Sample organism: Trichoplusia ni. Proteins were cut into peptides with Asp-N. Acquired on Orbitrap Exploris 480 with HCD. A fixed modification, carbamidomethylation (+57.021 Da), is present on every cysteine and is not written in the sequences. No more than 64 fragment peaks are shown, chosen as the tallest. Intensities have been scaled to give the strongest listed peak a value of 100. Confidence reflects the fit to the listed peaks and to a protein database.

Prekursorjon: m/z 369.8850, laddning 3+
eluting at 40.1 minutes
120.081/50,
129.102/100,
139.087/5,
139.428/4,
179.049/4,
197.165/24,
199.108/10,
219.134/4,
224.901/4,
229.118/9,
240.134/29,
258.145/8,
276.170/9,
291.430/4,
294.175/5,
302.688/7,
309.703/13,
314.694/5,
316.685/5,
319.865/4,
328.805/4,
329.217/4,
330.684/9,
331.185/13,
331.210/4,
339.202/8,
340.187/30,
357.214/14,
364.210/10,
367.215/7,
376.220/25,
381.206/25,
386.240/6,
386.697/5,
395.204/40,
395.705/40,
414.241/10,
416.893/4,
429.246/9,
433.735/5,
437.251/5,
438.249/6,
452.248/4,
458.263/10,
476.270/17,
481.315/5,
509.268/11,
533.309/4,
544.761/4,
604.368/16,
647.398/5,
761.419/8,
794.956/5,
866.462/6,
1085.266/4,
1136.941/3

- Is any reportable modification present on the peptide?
  No, nothing to report.

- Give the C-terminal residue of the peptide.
  The residue is serine (S).

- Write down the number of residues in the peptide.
  It has 9 residues.

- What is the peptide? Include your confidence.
  KIDFKEKIS
Confidence: almost certain, 99%
Lower-ranked matches: none in contention

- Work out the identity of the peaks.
  219.134 y2 | 476.270 y4 | 604.368 y5 | 302.688 y5++ | 376.220 y6++ | 866.462 y7 | 433.735 y7++ | 357.214 b3 | 761.419 b6 | 458.263 y4-H2O | 294.175 y5-NH3++ | 367.215 y6-H2O++ | 339.202 b3-H2O | 340.187 b3-NH3 | 329.217 a3 | 364.210 precursor-NH3+++ | 386.240 int. KEK | 533.309 int. FKEK | 120.081 imm. F

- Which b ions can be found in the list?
  b3 and b6.

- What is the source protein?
  Cyclin-dependent kinase 12 (LOC113492083, A0A7E5VA88), residues 157 to 165.